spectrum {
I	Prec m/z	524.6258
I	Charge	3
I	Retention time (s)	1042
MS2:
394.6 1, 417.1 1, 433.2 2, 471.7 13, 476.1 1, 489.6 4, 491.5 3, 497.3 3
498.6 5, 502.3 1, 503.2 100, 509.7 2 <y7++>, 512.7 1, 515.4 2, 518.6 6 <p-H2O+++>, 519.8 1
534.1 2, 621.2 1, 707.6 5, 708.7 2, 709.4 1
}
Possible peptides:
* [TMT6plex]-RPASM[Oxidation]YSTGK[TMT6plex] [good]
Modifications: a TMT 6/10/11-plex tag on the N-terminus, oxidation on M5 and a TMT 6/10/11-plex tag on K10
Formula: C62[13C]8H116N16[15N]2O20S
Calculated mass: 1570.8543 Da
Explained intensity: 5%
Backbone bonds with an ion: 1 of 9
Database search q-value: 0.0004
Stretches of unproven order: R1-A3, S4-K10

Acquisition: Species of origin: Mus musculus. Proteolysis: trypsin. Fragmentation mode: CID. The fragment scans are low resolution (about ±0.5 m/z).